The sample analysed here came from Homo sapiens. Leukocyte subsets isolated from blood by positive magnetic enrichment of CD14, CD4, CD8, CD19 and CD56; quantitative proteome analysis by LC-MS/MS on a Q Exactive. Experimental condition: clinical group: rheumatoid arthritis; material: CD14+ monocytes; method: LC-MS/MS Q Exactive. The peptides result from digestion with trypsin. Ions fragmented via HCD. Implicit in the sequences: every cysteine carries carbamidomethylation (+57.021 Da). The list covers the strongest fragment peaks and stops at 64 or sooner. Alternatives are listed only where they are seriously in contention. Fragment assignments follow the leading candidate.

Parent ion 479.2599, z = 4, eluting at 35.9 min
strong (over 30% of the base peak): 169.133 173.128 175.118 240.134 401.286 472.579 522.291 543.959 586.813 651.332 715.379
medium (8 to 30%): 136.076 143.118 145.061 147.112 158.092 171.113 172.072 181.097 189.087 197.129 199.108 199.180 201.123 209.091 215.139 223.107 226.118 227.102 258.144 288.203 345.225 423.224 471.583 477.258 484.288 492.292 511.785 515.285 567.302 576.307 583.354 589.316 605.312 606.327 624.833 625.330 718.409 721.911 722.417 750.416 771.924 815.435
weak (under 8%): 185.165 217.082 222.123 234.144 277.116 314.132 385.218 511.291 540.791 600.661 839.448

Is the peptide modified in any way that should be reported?
Negative.

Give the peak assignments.
175.118 is y1 +R | 288.203 is y2 +L | 401.286 is y3 +L | 750.416 is y6 +AYD | 522.291 is y8++ +HR | 586.813 is y9++ +E | 651.332 is y10++ +E | 715.379 is y11++ +K | 477.258 is y11+++ | 771.924 is y12++ +L | 815.435 is y13++ +S | 543.959 is y13+++ | 600.661 is y15+++ +GL | 172.072 is b2 +NG | 158.092 is y1-NH3 | 143.118 is internal GL-CO | 171.113 is internal GL | 173.128 is internal LS-CO | 201.123 is internal LS | 240.134 is internal KE-H2O | 258.144 is internal KE | 136.076 is immonium Y

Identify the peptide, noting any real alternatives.
1. NGLSLKEEHRAYDLLR: secure, 99%

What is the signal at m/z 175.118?
The ion y1 gives the peak at m/z 175.118; it corresponds to the last residue (R), charge 1+.

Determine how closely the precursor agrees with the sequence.
The deviation from the calculated m/z of 479.2603 is -0.7 ppm.